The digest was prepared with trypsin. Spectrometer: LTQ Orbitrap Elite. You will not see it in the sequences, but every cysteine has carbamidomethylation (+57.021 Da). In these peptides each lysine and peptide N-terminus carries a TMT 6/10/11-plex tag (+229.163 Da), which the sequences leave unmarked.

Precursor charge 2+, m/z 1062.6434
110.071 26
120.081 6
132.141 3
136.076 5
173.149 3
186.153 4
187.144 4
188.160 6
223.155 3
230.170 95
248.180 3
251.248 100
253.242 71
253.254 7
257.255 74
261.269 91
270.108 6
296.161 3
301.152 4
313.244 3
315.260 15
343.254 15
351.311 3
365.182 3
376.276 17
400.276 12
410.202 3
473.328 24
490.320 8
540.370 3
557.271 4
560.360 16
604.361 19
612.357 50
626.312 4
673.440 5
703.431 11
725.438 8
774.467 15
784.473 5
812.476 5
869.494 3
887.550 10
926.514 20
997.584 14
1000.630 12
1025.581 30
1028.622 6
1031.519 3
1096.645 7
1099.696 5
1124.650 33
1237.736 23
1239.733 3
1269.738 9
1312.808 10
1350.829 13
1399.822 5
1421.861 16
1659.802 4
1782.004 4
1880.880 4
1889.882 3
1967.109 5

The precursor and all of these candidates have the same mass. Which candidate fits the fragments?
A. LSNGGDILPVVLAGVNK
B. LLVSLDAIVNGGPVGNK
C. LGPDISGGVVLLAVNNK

C - LGPDISGGVVLLAVNNK. Matching b and y ions: 4 for A, 4 for B and 21 for C.

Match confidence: near certain, 99%
Marked peaks: tag ion 230.170, GPD internal 270.108, SGGV internal 301.152, a1 315.260, b1 343.254, y1 376.276, b2 400.276, y2 490.320, y3 604.361, b4 612.357, y4 703.431, b5 725.438, y5 774.467, a6 784.473, b6 812.476, b7 869.494, y6 887.550, b8 926.514, a9 997.584, y7 1000.630, b9 1025.581, y8 1099.696, b10 1124.650, b11 1237.736, y11 1312.808, b12 1350.829, b13 1421.861